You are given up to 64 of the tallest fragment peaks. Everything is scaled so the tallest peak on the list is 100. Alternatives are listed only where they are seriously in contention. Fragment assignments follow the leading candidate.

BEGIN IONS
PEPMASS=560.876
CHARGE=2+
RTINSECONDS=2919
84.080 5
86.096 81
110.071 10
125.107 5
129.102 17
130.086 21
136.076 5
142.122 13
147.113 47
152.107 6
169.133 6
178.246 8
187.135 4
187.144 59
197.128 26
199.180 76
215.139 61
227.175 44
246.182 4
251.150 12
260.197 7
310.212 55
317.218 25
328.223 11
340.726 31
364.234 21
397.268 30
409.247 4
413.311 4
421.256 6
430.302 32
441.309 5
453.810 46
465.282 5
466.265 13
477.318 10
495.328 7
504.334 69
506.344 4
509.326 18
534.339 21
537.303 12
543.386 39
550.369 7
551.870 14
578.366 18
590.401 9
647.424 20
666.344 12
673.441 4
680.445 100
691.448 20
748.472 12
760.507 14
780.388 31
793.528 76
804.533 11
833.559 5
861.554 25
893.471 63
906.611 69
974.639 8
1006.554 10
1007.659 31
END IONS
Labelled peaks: {"immonium K-17": 84.080, "immonium L/I": 86.096, "immonium H": 110.071, "y(1)-18": 129.102, "y(1)-17": 130.086, "y(1)": 147.113, "a(2)": 187.144, "b(2)-18": 197.128, "b(2)": 215.139, "internal LH": 251.150, "y(2)": 260.197, "b(3)-18": 310.212, "y(3)": 317.218, "b(3)": 328.223, "y(6)^2": 340.726, "internal LLH": 364.234, "y(7)^2": 397.268, "a(4)": 413.311, "internal HLLG": 421.256, "y(4)": 430.302, "b(4)": 441.309, "y(8)^2": 453.810, "internal TLLH": 465.282, "internal LLHL": 477.318, "y(9)-18^2": 495.328, "y(9)^2": 504.334, "y(5)": 543.386, "a(5)": 550.369, "p-18^2": 551.870, "b(5)": 578.366, "b(6)-18": 673.441, "y(6)": 680.445, "b(6)": 691.448, "y(7)": 793.528, "b(7)": 804.533, "a(8)": 833.559, "b(8)": 861.554, "y(8)": 906.611, "b(9)": 974.639, "y(9)": 1007.659}
Match: LTLLHLLGIK
Est. probability: 0.99
Chemical formula: C54H97N13O12
Monoisotopic mass: 1119.7380 Da
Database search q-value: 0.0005
Neutral mass: 1119.737 Da
Apparently also in the isolation window: LLLNEAGYVK/2 at m/z 560.32, with b(2) 227.175, y(2) 246.182, y(3) 409.247, y(4) 466.265, y(5) 537.303, y(6) 666.344, y(7) 780.388, y(8) 893.471, y(9) 1006.554

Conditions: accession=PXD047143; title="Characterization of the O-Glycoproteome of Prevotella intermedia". Organism of origin: Prevotella intermedia ATCC 25611 = DSM 20706. Recorded for this sample: strain: ATCC 25611. Proteins were cut into peptides with trypsin. Note that the instrument was Orbitrap Fusion Lumos.